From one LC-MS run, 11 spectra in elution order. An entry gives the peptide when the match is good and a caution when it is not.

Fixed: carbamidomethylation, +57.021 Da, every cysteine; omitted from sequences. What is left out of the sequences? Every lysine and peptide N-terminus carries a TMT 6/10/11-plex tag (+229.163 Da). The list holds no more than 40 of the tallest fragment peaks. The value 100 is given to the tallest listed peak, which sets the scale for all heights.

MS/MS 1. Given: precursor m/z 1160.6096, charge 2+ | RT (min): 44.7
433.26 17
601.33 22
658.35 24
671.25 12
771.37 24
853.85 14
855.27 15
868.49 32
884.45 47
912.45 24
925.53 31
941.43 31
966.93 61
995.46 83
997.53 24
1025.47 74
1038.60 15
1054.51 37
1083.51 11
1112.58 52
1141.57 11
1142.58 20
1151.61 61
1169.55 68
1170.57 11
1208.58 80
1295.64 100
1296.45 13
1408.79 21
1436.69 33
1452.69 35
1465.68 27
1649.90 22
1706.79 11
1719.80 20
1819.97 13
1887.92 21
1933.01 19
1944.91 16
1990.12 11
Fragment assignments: y2 at 433.26; y4 at 601.33; y5 at 658.35; b5 at 671.25; y6 at 771.37; y17(2+) at 853.85; b7 at 855.27; y7 at 884.45; b8 at 912.45; y8 at 941.43; y19(2+) at 966.93; y20(2+) at 995.46; a9 at 997.53; b9 at 1025.47; y9 at 1054.51; b10 at 1112.58; a11 at 1141.57; b11 at 1169.55; b11 13C at 1170.57; y11 at 1208.58; y12 at 1295.64; y12 13C at 1296.45; y13 at 1408.79; b14 at 1436.69; y14 at 1465.68; y16 at 1649.90; y17 at 1706.79; b17 at 1719.80; y18 at 1819.97; b19 at 1887.92; y19 at 1933.01; b20 at 1944.91; y20 at 1990.12
Ranked matches: {"TGP(+15.99)P(+15.99)GPSGISGPP(+15.99)GP(+15.99)P(+15.99)GPAGK": "about even, 40%", "TGP(+15.99)P(+15.99)GPSGISGP(+15.99)P(+15.99)GPP(+15.99)GPAGK": "less likely, 35%"}
The fragments leave the site open.
Neutral mass: 2319.205 Da

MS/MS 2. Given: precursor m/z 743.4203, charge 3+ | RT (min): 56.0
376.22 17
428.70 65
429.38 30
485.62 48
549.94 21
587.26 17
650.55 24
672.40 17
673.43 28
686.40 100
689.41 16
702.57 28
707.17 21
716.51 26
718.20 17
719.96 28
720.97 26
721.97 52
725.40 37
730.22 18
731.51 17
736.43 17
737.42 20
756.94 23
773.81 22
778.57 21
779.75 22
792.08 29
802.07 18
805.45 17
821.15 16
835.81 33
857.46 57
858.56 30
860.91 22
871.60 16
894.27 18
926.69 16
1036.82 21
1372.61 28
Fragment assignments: y1 at 376.22; b4(2+) at 428.70; y6(2+) at 429.38; b5(2+) at 485.62; b1 at 587.26; y4 at 673.43; b10(2+) at 686.40; precursor-H2O(3+) at 737.42; b12(2+) at 778.57; y6 at 857.46; y6 13C at 858.56
Ranked matches: {"KPGNN(+0.98)EGSGAPSPLSK": "highly likely, 85%", "KPGN(+0.98)NEGSGAPSPLSK": "less likely, 5%"}
The fragments leave the site open.
Modified residues: deamidation on N5; Calculated mass: 2227.2417 Da; Share of listed intensity explained: 39%; Neutral mass: 2227.239 Da

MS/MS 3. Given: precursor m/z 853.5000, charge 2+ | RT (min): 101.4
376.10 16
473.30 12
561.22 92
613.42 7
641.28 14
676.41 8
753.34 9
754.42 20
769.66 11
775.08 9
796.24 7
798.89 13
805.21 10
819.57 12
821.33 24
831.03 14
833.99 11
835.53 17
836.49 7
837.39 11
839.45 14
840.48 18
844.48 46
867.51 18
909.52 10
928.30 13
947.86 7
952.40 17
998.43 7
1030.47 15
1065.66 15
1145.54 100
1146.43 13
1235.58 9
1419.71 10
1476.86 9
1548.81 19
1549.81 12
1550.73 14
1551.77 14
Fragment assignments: y1 at 376.10; y3 at 561.22; a5 at 613.42; b5 at 641.28; y4 at 676.41; b6 at 754.42; y5-H2O at 821.33; y5 at 839.45; precursor-H2O(2+) at 844.48; b7 at 867.51; y6 at 952.40; b8 at 1030.47; y7 at 1065.66; b9 at 1145.54; b9 13C at 1146.43; y9 at 1235.58; y11 at 1419.71
Ranked matches: {"GPSGLLLYN(+0.98)GQK": "almost certain, 99%"}
Modified residues: deamidation on N9; Calculated mass: 1704.9816 Da; Share of listed intensity explained: 62%; Neutral mass: 1704.985 Da

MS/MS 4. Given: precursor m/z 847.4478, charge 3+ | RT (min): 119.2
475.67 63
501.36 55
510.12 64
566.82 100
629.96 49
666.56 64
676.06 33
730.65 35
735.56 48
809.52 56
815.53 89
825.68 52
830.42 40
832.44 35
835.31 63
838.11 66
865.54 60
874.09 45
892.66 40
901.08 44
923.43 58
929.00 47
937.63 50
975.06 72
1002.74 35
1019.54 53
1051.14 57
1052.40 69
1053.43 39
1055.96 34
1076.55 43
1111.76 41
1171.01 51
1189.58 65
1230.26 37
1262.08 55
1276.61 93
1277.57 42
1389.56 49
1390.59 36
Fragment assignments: y5 at 666.56; b11(2+) at 676.06; y7 at 923.43; b15(2+) at 937.63; y8 at 1052.40; y8 13C at 1053.43; b17(2+) at 1076.55; y9 at 1189.58; y10 at 1276.61; y10 13C at 1277.57; y11 at 1389.56; y11 13C at 1390.59
Ranked matches: {"LQGAHLTSILSHEEQMFVNR with an M+1 precursor": "highly likely, 90%"}
Modified residues: only the fixed ones; Calculated mass: 2538.3216 Da; Share of listed intensity explained: 30%; Neutral mass: 2539.322 Da (M+1 peak)

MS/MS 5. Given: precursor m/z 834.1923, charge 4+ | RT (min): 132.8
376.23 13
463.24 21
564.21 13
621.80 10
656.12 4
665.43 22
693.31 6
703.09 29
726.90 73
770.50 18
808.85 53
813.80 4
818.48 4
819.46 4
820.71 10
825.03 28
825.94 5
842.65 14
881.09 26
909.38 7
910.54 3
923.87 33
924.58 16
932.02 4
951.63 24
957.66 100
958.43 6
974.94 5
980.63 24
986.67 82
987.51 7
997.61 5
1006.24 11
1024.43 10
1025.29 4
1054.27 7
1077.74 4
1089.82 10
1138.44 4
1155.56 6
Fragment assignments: y1 at 376.23; y2 at 463.24; y3 at 564.21; b13(3+) at 621.80; b14(3+) at 665.43; y4 at 693.31; b15(3+) at 703.09; b16(3+) at 726.90; b17(3+) at 770.50; b18(3+) at 808.85; b19(3+) at 842.65; b20(3+) at 881.09; y6 at 909.38; y6 13C at 910.54; b21(3+) at 923.87; b13(2+) at 932.02; b22(3+) at 957.66; b23(3+) at 986.67; b14(2+) at 997.61; y7 at 1024.43; y7 13C at 1025.29; b15(2+) at 1054.27; b16(2+) at 1089.82; y8-NH3 at 1138.44; y8 at 1155.56
Ranked matches: {"KDQLEAHIQAAQAMLAMDTDETSK with an M+1 precursor": "highly likely, 90%"}
Modified residues: only the fixed ones; Calculated mass: 3331.7361 Da; Share of listed intensity explained: 79%; Neutral mass: 3332.740 Da (M+1 peak)

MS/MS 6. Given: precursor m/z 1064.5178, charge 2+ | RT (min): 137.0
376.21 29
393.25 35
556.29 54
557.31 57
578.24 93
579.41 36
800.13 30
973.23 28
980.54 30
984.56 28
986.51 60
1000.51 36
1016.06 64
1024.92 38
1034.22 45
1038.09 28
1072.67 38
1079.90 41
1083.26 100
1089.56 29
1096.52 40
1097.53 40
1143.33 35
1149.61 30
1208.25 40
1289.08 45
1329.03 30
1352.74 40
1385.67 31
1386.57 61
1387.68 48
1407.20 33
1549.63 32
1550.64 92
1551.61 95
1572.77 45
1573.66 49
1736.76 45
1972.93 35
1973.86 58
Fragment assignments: y1 at 376.21; b1 at 393.25; b2 at 556.29; y3 at 578.24; y3 13C at 579.41; y6 at 980.54; b6 at 984.56; y7 at 1143.33; y10 at 1385.67; b10 at 1549.63
Ranked matches: {"YYWGGQYTWDMAK with an M+1 precursor": "more likely than not, 65%", "YYWGGQ(+0.98)YTWDMAK": "less likely, 10%"}
A deamidated peptide is hard to tell from a heavier isotope of the unmodified one.
Neutral mass: 2127.021 Da (M+1 peak)

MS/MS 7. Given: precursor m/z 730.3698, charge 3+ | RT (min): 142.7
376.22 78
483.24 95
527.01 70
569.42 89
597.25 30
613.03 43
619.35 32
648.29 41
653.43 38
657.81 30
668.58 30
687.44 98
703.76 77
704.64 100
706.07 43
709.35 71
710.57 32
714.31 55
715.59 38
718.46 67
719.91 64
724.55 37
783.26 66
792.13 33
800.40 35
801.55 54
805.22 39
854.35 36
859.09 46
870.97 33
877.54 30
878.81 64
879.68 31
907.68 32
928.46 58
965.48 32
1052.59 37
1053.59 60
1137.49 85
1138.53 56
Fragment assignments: y10(2+) at 569.42; y4 at 597.25; y11(2+) at 613.03; b3 at 619.35; y12(2+) at 648.29; b10(2+) at 668.58; precursor-H2O(3+) at 724.55; y6 at 783.26; y7 at 854.35; b5-NH3 at 877.54; b14(2+) at 878.81; b15(2+) at 928.46; b6 at 965.48; b7 at 1052.59; y10 at 1137.49; y10 13C at 1138.53
Ranked matches: {"LYIFQASPADAGQ(+0.98)YVCR": "highly likely, 90%"}
Modified residues: deamidation on Q13; Calculated mass: 2188.0826 Da; Share of listed intensity explained: 37%; Neutral mass: 2188.088 Da

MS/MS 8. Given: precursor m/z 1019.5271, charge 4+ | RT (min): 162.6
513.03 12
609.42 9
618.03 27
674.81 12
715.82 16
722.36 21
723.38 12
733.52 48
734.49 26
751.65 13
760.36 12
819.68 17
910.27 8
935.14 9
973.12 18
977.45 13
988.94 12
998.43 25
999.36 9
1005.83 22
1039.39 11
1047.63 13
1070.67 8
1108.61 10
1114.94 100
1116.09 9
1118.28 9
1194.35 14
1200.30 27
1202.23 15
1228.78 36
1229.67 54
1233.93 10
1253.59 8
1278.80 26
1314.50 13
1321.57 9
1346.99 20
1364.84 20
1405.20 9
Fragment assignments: b3 at 609.42; b9(2+) at 618.03; b10(2+) at 674.81; b4 at 722.36; b4 13C at 723.38; y4 at 733.52; y4 13C at 734.49; b5 or y19(3+) at 819.68; y22(3+) at 910.27; b25(3+) at 998.43; b7 at 1005.83; y15(2+) or b26(3+) at 1047.63; b28(3+) at 1114.94; y18(2+) at 1200.30; y19(2+) at 1228.78; b31(3+) at 1233.93; b23(2+) at 1346.99
Ranked matches: {"HELLPSVNDITAVGPAHFYATNDHYFSDPFLK with an M+1 precursor": "highly likely, 95%"}
Modified residues: only the fixed ones; Calculated mass: 4073.0729 Da; Share of listed intensity explained: 57%; Neutral mass: 4074.079 Da (M+1 peak)

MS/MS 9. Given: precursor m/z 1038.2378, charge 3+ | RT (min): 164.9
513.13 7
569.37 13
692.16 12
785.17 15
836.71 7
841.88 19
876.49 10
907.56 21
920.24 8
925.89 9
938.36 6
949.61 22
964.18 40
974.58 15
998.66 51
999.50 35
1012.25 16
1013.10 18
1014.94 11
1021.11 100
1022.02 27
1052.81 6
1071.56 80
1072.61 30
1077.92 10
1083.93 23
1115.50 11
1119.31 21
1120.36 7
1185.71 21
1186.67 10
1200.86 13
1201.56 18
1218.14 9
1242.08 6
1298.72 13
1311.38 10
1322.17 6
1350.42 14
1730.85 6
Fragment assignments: b3 at 569.37; b10(2+) at 692.16; b11(2+) at 785.17; b12(2+) at 841.88; b6 at 876.49; b13(2+) at 907.56; b14(2+) at 964.18; y7 at 974.58; b15-H2O(2+) at 1012.25; b15(2+) at 1021.11; y8 at 1071.56; y8 13C at 1072.61; y9 at 1185.71; y9 13C at 1186.67; b19(2+) at 1218.14; y10 at 1298.72
Ranked matches: {"EPLPPIQQHIWNMLNPPAEVTTK with an M+1 precursor": "highly likely, 85%"}
Modified residues: only the fixed ones; Calculated mass: 3110.6993 Da; Share of listed intensity explained: 55%; Neutral mass: 3111.692 Da (M+1 peak)

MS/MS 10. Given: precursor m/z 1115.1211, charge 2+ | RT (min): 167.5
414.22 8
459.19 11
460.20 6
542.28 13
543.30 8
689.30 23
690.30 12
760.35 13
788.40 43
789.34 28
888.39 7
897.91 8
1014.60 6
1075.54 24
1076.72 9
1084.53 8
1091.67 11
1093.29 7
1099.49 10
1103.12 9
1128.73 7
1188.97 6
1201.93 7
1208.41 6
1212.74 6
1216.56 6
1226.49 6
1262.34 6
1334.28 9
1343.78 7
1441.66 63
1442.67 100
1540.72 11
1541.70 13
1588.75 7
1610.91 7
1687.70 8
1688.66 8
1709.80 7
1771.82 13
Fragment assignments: b2 at 414.22; y4 at 459.19; b3 at 542.28; b4 at 689.30; b4 13C at 690.30; a5 at 760.35; b5 at 788.40; b5 13C at 789.34; b7 at 1014.60; b9-NH3 at 1226.49; y13 at 1441.66; y14 at 1540.72; y15 at 1687.70; y15 13C at 1688.66
Ranked matches: {"ALQFVPETQVSLLDNGLR": "highly likely, 85%"}
Modified residues: only the fixed ones; Calculated mass: 2228.2368 Da; Share of listed intensity explained: 45%; Neutral mass: 2228.228 Da

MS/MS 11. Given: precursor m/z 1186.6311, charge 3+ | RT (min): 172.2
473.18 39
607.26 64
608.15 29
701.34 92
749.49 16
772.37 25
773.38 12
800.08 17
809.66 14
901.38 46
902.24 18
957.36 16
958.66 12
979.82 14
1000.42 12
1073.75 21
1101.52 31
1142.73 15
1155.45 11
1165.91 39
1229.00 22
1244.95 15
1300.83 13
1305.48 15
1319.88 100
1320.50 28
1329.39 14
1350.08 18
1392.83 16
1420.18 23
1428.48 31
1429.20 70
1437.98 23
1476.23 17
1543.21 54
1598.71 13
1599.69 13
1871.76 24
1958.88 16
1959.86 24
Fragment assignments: y2 at 473.18; b3 at 607.26; b3 13C at 608.15; y4 at 701.34; y5 at 772.37; y5 13C at 773.38; y13(2+) at 800.08; y6 at 901.38; y6 13C at 902.24; b7 at 957.36; y7 at 1000.42; y8 at 1101.52; b22(2+) at 1229.00; y23(2+) at 1300.83; b24(2+) at 1329.39; b26-H2O(2+) at 1420.18; b26(2+) at 1429.20; y27(2+) at 1476.23; b28(2+) at 1543.21; y13 at 1598.71; y13 13C at 1599.69; b17 at 1959.86
Ranked matches: {"YTLPPGVDPTQ(+0.98)VSSSLSPEGTLTVEAPMPK": "less likely, 25%", "YTLPPGVDPTQVSSSLSPEGTLTVEAPMPK with an M+1 precursor": "less likely, 15%"}
A deamidated peptide is hard to tell from a heavier isotope of the unmodified one.
Neutral mass: 3556.871 Da

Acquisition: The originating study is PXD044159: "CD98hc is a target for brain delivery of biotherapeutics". The sample was sourced from Homo sapiens. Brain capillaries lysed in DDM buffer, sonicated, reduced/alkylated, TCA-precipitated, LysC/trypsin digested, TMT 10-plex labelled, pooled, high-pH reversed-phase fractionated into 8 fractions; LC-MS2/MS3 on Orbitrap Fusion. Proteolytic enzyme: trypsin. Setup: Orbitrap Fusion, CID. Fragments were measured at unit resolution, so match them within 0.5 m/z.